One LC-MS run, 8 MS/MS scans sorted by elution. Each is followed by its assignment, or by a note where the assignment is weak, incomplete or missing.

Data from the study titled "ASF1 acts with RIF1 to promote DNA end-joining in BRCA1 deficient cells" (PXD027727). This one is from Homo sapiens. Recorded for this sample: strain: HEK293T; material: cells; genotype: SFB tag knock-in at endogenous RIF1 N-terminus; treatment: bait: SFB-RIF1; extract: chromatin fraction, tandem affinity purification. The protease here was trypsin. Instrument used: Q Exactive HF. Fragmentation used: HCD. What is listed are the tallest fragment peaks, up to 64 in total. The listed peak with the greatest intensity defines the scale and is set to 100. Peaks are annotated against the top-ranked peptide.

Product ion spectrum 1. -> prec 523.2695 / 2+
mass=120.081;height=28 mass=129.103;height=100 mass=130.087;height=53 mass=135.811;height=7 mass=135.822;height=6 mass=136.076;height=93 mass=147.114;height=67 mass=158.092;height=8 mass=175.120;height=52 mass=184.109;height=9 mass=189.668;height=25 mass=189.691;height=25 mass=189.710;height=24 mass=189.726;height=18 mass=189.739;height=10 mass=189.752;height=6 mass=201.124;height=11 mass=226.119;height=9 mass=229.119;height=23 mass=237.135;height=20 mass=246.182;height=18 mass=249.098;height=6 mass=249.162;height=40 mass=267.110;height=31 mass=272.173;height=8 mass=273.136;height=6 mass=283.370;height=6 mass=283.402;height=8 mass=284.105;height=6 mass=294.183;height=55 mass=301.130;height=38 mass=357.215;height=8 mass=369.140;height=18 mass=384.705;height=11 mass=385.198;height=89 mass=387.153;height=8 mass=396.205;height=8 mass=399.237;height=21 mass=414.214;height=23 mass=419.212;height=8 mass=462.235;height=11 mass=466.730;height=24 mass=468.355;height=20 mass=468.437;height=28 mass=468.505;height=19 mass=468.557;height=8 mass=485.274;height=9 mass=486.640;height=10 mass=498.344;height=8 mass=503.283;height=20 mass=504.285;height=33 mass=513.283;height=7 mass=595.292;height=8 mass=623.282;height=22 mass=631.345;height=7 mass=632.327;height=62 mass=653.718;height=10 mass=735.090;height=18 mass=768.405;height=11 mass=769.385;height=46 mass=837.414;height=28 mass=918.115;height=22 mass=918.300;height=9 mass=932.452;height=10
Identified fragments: 129.10 [y1-H2O], 130.09 [y1-NH3], 136.08 [Imm-Y], 147.11 [y1], 246.18 [y2], 249.16 [a2], 357.22 [y3-NH3], 369.14 [int(EQ[Deamidated]Q-H2O)], 385.20 [y6++], 387.15 [int(EQ[Deamidated]Q)], 396.21 [b3-H2O], 414.21 [b3], 466.73 [y7++], 485.27 [y4-H2O], 503.28 [y4], 632.33 [y5], 769.39 [y6], 932.45 [y7]
Best match: IYHEQ[Deamidated]QVK
Certainty: toss-up, 55%
Alternatives: IYHEQQ[Deamidated]VK - toss-up, 40%
Too few site-determining ions to place the modification firmly.
Protein's organism: Homo sapiens

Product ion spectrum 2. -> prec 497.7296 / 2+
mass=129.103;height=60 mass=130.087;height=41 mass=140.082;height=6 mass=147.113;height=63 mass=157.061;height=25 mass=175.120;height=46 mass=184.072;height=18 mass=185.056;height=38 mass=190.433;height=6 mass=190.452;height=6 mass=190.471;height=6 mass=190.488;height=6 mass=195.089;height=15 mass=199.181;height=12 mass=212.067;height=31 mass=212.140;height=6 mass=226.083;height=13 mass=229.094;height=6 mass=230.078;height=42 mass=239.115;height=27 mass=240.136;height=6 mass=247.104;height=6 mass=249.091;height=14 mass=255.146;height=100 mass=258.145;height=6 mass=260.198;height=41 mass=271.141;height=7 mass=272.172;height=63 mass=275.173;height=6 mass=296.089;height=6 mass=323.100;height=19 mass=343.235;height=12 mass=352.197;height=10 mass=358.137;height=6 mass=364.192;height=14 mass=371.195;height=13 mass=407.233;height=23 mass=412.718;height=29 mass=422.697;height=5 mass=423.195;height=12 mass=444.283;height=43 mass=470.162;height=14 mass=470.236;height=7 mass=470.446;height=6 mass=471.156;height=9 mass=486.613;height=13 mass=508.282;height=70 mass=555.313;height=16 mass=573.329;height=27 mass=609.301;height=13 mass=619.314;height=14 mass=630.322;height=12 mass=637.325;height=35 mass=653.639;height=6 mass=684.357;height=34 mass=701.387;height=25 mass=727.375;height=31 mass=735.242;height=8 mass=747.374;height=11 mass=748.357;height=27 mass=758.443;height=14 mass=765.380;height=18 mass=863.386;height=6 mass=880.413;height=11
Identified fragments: 129.10 [y1-H2O], 130.09 [y1-NH3], 147.11 [y1], 212.07 [b2-H2O], 230.08 [b2], 260.20 [y2], 343.24 [y3-CH4SO], 358.14 [b3], 407.23 [y3], 444.28 [y4-CH4SO], 508.28 [y4], 573.33 [y5-CH4SO], 619.31 [y5-H2O], 637.33 [y5], 701.39 [y6-CH4SO], 747.37 [y6-H2O], 748.36 [y6-NH3], 765.38 [y6], 863.39 [y7-NH3], 880.41 [y7]
Best match: NN[Deamidated]QETM[Oxidation]IK
Certainty: very likely, 90%
Alternatives: N[Deamidated]NQETM[Oxidation]IK - long shot, 5%
Too few site-determining ions to place the modification firmly.
Mods: deamidation on N2 and oxidation on M6; Molecular formula: C39H67N11O17S; Mass error: +0.9 ppm; Protein's organism: Homo sapiens

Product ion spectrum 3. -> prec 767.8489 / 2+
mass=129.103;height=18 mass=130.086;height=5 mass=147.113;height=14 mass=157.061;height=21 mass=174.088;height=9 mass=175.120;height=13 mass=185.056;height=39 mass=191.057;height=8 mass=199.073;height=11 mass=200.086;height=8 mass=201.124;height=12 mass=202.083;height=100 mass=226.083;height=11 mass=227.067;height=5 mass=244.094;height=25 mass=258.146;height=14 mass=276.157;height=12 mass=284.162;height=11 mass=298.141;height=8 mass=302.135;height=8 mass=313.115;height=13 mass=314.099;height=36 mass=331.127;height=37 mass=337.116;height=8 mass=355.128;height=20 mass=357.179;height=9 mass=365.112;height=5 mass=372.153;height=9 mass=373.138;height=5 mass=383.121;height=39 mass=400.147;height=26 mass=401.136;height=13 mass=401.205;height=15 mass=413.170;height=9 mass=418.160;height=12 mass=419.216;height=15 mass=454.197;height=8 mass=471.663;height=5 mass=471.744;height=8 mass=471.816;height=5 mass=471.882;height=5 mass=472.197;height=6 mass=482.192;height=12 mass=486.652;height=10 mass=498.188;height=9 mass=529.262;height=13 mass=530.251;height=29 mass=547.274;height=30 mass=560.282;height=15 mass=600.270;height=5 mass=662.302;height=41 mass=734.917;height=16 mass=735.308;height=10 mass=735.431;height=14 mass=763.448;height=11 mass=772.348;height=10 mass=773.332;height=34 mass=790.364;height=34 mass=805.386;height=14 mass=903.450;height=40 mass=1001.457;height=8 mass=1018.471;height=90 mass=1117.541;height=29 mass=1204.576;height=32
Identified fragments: 129.10 [y1-H2O], 130.09 [y1-NH3], 147.11 [y1], 174.09 [a2], 185.06 [b2-NH3], 202.08 [b2], 226.08 [int(NE-H2O)], 244.09 [int(NE)], 258.15 [y2-H2O], 276.16 [y2], 302.14 [int(SVD)], 313.12 [b3-H2O], 314.10 [b3-NH3], 331.13 [b3], 357.18 [int(DIQ)], 372.15 [int(QDQ)], 400.15 [b4-H2O], 401.14 [b4-NH3], 401.21 [y3-H2O], 418.16 [b4], 419.22 [y3], 529.26 [y4-H2O], 530.25 [y4-NH3], 547.27 [y4], 662.30 [y5], 772.35 [y6-H2O], 773.33 [y6-NH3], 790.36 [y6], 903.45 [y7], 1001.46 [y8-NH3], 1018.47 [y8], 1117.54 [y9], 1204.58 [y10]
Best match: SNESVDIQDQE[Methyl]EK
Certainty: very likely, 90%
Mods: methylation on E11; Molecular formula: C61H99N17O29; Mass error: +2.5 ppm; Protein's organism: Homo sapiens

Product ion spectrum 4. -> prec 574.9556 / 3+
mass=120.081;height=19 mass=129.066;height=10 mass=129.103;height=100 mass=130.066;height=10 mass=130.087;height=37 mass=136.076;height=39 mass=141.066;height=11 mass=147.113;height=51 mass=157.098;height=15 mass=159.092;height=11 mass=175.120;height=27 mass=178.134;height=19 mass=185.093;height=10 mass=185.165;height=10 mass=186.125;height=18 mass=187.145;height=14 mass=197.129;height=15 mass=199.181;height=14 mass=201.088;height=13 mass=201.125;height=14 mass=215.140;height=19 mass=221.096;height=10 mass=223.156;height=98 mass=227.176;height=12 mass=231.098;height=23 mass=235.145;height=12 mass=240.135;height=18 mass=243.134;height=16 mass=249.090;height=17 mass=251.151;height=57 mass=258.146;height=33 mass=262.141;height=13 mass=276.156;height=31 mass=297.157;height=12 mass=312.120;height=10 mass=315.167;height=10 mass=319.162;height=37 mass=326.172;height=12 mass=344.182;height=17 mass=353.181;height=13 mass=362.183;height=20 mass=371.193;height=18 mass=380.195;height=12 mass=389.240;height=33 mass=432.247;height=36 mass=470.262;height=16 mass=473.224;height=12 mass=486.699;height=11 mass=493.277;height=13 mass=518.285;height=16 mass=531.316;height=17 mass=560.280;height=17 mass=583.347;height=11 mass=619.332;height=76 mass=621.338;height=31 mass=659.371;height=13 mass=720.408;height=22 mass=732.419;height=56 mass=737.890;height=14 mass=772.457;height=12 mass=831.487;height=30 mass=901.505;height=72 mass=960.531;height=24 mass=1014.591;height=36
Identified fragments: 129.10 [y1-H2O], 130.07 [y2-NH3++], 130.09 [y1-NH3], 147.11 [y1], 185.09 [b2-CH4SO], 221.10 [a2], 249.09 [b2], 258.15 [y2-H2O], 276.16 [y2], 297.16 [int(EGK-H2O)], 315.17 [int(EGK)], 326.17 [int(ITE-H2O)], 344.18 [int(ITE)], 389.24 [y3], 473.22 [int(TEIE)], 518.29 [y4], 619.33 [y5], 732.42 [y6], 737.89 [y13++], 831.49 [y7], 960.53 [y8]
Best match: M[Oxidation]TGE[Methyl]EGKEVITEIEK
Certainty: toss-up, 40%
Alternatives: M[Oxidation]TGEE[Methyl]GKEVITEIEK - toss-up, 40%; M[Oxidation]TGEEGK[Methyl]EVITEIEK - long shot, 5%
Too few site-determining ions to place the modification firmly.
Protein's organism: Homo sapiens

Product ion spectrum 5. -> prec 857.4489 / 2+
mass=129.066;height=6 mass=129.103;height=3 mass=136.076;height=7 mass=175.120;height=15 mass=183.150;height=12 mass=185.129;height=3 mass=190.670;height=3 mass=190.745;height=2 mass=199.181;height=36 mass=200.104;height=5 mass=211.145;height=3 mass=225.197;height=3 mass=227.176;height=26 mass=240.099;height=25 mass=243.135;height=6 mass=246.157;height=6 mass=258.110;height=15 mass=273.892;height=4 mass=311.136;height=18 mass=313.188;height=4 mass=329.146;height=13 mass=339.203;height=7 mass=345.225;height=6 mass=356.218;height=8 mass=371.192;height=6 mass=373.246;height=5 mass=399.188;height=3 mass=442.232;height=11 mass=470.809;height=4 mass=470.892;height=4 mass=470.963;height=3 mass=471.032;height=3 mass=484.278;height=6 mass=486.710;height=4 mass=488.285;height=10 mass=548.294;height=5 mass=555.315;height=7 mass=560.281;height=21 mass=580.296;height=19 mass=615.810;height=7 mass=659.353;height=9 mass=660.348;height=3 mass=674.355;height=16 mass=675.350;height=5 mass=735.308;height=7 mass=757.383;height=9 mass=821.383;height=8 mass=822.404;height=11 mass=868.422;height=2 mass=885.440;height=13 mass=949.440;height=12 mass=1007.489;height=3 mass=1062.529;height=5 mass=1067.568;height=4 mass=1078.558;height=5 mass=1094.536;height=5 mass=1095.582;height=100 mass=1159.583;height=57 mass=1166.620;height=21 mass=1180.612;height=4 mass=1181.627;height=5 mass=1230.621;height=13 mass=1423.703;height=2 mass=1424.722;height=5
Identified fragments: 175.12 [y1], 199.18 [a2], 227.18 [b2], 311.14 [int(EQA-H2O)], 329.15 [int(EQA)], 339.20 [int(PIQ)], 345.23 [y3], 356.22 [b3], 371.19 [int(IEQ)], 442.23 [int(IEQA)], 484.28 [b4], 488.29 [y4], 548.29 [y10-CH4SO++], 555.32 [b5], 580.30 [y10++], 615.81 [y11++], 674.36 [y6], 757.38 [y7-CH4SO], 821.38 [y7], 885.44 [y8-CH4SO], 949.44 [y8], 1062.53 [y9], 1095.58 [y10-CH4SO], 1159.58 [y10], 1166.62 [y11-CH4SO], 1230.62 [y11], 1423.70 [b13-NH3]
Best match: LIEQAPIQM[Oxidation]GEE[Methyl]AVR
Certainty: very likely, 85%
Mods: oxidation on M9 and methylation on E12; Molecular formula: C73H124N20O25S; Mass error: +3.8 ppm; Protein's organism: Homo sapiens

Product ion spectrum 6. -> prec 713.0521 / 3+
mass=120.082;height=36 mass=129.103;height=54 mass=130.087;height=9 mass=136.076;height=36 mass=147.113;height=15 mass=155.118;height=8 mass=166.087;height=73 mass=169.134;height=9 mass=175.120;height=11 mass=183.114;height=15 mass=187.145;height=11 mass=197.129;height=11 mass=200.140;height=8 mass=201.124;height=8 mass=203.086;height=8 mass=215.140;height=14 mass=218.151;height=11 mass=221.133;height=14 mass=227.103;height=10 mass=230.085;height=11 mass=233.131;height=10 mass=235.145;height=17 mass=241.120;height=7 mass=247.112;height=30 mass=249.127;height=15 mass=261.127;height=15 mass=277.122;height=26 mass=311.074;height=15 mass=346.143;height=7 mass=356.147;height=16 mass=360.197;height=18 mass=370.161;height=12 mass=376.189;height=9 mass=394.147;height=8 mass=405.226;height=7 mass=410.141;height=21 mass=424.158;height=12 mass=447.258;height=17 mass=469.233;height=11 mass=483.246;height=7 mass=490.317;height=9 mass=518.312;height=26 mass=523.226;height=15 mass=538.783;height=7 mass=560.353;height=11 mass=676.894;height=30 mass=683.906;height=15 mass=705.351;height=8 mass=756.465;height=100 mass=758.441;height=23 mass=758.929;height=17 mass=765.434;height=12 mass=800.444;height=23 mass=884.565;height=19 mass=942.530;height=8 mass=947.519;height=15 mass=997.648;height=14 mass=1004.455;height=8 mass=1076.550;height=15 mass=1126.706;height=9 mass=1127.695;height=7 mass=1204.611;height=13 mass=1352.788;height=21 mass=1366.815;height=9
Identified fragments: 129.10 [y1-H2O], 130.09 [y1-NH3], 136.08 [Imm-Y], 147.11 [y1], 183.11 [b2-CH4SO], 200.14 [y2-H2O], 201.12 [y2-NH3], 218.15 [y2], 247.11 [b2], 346.14 [b3-CH4SO], 356.15 [int(PEE)], 376.19 [int(M[Dioxidation]LV)], 410.14 [b3], 424.16 [int(M[Oxidation]M[Dioxidation]L)], 447.26 [y4], 469.23 [int(PEEL)], 490.32 [y9-H2O++], 523.23 [b4], 676.89 [y12++], 756.47 [y7], 884.57 [y8], 997.65 [y9], 1352.79 [y12]
Best match: VM[Oxidation]M[Dioxidation]LVYPEELKPVLTQAK
Certainty: very likely, 90%
Mods: oxidation on M2 and dioxidation on M3; Molecular formula: C96H161N21O29S2; Mass error: +6.3 ppm; Protein's organism: Homo sapiens

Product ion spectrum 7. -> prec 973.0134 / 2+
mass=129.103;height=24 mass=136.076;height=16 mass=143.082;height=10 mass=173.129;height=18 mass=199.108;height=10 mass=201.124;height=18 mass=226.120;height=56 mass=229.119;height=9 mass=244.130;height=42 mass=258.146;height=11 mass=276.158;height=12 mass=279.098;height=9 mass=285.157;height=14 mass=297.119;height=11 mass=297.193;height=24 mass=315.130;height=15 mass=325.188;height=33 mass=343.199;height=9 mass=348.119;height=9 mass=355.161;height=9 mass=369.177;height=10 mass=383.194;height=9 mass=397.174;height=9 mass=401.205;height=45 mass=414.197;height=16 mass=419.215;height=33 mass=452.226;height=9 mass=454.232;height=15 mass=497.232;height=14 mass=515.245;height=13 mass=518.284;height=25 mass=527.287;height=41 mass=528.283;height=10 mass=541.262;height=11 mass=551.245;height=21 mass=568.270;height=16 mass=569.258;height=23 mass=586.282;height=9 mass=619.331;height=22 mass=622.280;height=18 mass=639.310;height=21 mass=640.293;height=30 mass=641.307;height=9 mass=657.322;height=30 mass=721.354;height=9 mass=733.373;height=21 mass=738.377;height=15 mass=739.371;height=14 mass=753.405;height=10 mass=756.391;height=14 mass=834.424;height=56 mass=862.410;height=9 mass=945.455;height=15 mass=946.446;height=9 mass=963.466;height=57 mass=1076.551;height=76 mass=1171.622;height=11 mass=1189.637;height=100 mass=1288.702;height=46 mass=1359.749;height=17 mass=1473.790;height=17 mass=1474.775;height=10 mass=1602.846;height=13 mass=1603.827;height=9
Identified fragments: 129.10 [y1-H2O], 143.08 [b2], 173.13 [int(TV-CO)], 201.12 [int(TV)], 226.12 [b3-H2O], 229.12 [int(VE)], 244.13 [b3], 258.15 [y2-H2O], 276.16 [y2], 285.16 [int(NAV)], 297.12 [int(ENA-H2O)], 315.13 [int(ENA)], 325.19 [b4-H2O], 343.20 [b4], 401.21 [y3-H2O], 414.20 [int(VENA)], 419.22 [y3], 454.23 [b5-H2O], 518.28 [y4], 568.27 [b6-H2O], 569.26 [b6-NH3], 586.28 [b6], 619.33 [y5], 639.31 [b7-H2O], 640.29 [b7-NH3], 657.32 [b7], 733.37 [y6], 738.38 [b8-H2O], 739.37 [b8-NH3], 756.39 [b8], 834.42 [y7], 945.46 [y8-H2O], 946.45 [y8-NH3], 963.47 [y8], 1076.55 [y9], 1171.62 [y10-H2O], 1189.64 [y10], 1288.70 [y11], 1359.75 [y12], 1473.79 [y13]
Best match: AATVENAVLLETNTVE[Methyl]EK
Certainty: very likely, 90%
Mods: methylation on E16; Molecular formula: C83H141N21O32; Mass error: +3.6 ppm; Protein's organism: Homo sapiens

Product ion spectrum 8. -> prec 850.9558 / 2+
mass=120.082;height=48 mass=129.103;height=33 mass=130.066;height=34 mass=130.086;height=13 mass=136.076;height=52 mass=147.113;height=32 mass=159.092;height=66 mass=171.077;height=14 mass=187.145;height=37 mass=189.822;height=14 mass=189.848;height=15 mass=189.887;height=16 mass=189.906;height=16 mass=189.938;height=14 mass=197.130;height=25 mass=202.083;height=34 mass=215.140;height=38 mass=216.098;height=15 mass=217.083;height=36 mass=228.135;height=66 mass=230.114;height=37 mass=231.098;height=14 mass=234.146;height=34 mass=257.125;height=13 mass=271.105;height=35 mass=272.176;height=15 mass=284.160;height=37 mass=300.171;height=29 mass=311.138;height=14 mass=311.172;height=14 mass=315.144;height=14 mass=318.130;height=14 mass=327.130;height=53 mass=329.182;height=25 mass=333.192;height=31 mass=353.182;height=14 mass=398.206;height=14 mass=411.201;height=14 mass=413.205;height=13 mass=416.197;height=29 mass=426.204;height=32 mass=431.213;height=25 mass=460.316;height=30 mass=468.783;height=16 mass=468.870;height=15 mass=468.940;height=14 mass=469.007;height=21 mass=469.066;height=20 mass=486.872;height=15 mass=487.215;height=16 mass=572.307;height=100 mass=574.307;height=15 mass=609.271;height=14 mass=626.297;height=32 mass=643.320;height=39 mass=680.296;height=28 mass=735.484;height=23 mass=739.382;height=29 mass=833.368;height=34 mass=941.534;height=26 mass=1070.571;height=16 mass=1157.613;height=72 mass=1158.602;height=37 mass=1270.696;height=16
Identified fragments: 129.10 [y1-H2O], 130.09 [y1-NH3], 147.11 [y1], 187.15 [a2], 197.13 [b2-H2O], 215.14 [b2], 234.15 [y2], 284.16 [b3-H2O], 318.13 [int(TSE)], 353.18 [int(AN[Ammonia-loss]AL)], 413.21 [b4-H2O], 431.21 [b4], 460.32 [y4], 941.53 [y9], 1070.57 [y10], 1157.61 [y11], 1270.70 [y12]
Best match: ITSELSEAN[Ammonia-loss]ALELLSK
Certainty: likely, 70%